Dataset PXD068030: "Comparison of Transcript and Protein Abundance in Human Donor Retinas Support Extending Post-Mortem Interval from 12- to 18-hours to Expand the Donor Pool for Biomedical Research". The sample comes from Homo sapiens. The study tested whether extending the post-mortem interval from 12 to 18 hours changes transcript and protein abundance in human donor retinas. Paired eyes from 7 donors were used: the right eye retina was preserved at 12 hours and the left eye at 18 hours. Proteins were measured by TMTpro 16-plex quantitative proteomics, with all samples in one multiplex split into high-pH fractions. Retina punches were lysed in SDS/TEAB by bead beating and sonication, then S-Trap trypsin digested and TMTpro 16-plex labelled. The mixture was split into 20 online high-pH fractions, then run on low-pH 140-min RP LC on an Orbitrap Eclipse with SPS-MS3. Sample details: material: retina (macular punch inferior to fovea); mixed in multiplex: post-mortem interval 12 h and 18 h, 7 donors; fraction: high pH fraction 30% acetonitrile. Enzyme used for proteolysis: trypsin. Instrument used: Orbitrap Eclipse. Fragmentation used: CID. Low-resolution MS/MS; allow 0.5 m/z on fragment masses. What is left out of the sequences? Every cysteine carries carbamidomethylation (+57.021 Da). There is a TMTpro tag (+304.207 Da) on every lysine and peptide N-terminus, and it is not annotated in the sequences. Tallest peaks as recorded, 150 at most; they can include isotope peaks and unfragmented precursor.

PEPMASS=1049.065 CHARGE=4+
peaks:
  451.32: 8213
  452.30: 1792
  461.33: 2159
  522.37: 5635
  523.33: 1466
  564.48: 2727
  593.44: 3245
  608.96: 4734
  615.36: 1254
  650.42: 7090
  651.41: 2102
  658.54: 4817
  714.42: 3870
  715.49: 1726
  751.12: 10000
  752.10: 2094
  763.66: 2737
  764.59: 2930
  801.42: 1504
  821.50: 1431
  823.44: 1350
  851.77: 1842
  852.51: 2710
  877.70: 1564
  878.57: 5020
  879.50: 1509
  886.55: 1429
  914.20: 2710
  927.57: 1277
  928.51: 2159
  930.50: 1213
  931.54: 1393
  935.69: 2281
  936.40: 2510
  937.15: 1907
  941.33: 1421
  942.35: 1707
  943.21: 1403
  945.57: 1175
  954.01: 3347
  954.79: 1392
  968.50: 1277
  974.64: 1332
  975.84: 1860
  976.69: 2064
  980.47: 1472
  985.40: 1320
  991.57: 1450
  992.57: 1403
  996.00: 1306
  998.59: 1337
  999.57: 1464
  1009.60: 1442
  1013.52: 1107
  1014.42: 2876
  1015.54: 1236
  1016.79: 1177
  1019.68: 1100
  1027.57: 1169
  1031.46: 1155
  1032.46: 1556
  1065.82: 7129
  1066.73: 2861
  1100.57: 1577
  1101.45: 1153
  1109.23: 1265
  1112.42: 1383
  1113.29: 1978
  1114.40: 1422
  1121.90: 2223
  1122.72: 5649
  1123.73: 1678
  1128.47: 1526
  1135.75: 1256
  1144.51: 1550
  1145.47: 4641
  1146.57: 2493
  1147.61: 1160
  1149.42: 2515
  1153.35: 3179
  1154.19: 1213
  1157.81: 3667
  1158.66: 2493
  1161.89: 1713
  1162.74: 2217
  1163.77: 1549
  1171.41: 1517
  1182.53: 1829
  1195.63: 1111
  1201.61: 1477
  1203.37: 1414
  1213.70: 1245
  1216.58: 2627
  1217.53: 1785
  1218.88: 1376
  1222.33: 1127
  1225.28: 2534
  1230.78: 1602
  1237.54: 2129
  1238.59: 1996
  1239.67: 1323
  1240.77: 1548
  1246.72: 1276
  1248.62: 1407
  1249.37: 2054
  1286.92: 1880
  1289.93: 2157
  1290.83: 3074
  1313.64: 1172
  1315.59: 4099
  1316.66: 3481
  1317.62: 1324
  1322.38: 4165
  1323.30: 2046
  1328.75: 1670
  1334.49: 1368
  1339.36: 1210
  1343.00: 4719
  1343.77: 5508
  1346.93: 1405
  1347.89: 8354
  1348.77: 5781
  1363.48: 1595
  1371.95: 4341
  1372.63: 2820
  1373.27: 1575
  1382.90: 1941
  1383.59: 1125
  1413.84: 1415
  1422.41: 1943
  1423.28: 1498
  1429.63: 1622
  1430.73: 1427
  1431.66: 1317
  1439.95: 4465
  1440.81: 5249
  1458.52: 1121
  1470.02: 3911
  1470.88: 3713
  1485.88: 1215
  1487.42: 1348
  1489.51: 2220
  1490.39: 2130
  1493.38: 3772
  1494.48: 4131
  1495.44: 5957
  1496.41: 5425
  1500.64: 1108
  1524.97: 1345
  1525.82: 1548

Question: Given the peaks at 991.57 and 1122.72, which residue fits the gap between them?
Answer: Here the gap is 131.15, a match for methionine (M) with its residue mass of 131.04.

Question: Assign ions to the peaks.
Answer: y1 at 451.32, y2 at 522.37, y3 at 593.44, y4 at 650.42, y6 at 878.57, y7 at 991.57, y8 at 1122.72, y19(2+) at 1153.35, y22(2+) at 1289.93, y24(2+) at 1382.90, y25(2+) at 1439.95, y26(2+) at 1489.51, y27(2+) at 1524.97, b2 at 615.36, b3 at 714.42, b4 at 801.42, b6 at 945.57, b8 at 1145.47, b9 at 1216.58, b10 at 1315.59, b18(2+) at 1065.82, b20(2+) at 1157.81, b21(2+) at 1222.33, b22(2+) at 1286.92, b23(2+) at 1322.38, b24(2+) at 1371.95, b25(2+) at 1422.41, y7-NH3 at 974.64, b26-H2O(2+) at 1470.02, b7 or y17(2+) at 1032.46, y1+i at 452.30, y2+i at 523.33, y4+i at 651.41, b3+i at 715.49, y6+i at 879.50, y8+i at 1123.73, b8+i at 1146.57, b9+i at 1217.53, b10+i at 1316.66

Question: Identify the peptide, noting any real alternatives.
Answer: YFVSSGSIAVNADSSVQLLAEEAVTLDMLDLGAAK, 0.99

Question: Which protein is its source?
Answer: ATP synthase F(1) complex subunit delta, mitochondrial (ATP5F1D, P30049), residues 97 to 131.